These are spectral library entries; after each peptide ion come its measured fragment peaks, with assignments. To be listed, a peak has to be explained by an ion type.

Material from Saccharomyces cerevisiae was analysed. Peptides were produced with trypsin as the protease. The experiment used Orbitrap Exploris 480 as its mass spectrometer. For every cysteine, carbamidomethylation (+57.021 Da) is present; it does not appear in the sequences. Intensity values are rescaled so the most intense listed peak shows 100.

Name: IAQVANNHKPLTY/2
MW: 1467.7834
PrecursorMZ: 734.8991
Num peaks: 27
101.071 100 immonium Q
157.133 28 a2
185.128 47 b2
187.144 23 internal-LT-CO
200.102 37 internal-AQ
211.144 23 internal-PL
215.139 30 internal-LT
266.161 25 internal-HK
283.130 38 y2
313.188 92 b3
384.263 18 a4
412.255 21 b4
493.267 44 y4
493.761 14 y8++
494.250 30 internal-NNHK
529.281 20 y9++
578.809 29 y10++
621.363 32 y5
633.842 18 y11-H2O++
634.328 37 y11-NH3++
642.839 22 y11++
678.358 64 y12++
726.381 28 precursor-NH3++
848.452 23 b8
976.535 49 b9
1057.548 69 y9
1156.610 40 y10
Confidence in the match: very high, 99%